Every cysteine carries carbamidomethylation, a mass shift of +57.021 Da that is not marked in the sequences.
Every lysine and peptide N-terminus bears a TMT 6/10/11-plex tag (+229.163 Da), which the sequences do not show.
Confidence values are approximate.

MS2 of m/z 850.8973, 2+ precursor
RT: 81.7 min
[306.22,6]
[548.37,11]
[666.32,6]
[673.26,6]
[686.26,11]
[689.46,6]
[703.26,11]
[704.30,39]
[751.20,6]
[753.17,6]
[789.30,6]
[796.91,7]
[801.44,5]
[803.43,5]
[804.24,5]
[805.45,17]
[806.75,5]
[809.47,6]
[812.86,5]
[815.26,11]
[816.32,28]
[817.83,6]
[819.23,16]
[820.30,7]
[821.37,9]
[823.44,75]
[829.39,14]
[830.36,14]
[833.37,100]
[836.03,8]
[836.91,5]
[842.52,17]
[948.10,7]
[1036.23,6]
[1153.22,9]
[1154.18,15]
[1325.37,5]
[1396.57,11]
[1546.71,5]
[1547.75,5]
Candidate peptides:
- FCESPTSDLEMR	probable
Modified residues: only the fixed ones; Molecular formula: C68[13C]4H114N17[15N]O25S2; Theoretical neutral mass: 1699.7748 Da; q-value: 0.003; Protein match: Zinc finger protein 608 (ZNF608, Q9ULD9); Protein positions: 418-429; Observed mass: 1699.780 Da; Residues whose order the peaks leave open: F1-E3, P5-D8, L9-E10, M11-R12
Peak assignments: {"y2": 306.22, "y4": 548.37, "b3": 666.32, "b4": 753.17, "b8": 1153.22, "y7-H2O or b5-NH3": 833.37}

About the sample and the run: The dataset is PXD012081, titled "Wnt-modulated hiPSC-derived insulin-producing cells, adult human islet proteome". In terms of species, the sample is from Homo sapiens. Proteolytic enzyme: trypsin. Setup: Orbitrap Fusion, CID. Expect fragment mass errors of up to 0.5 m/z.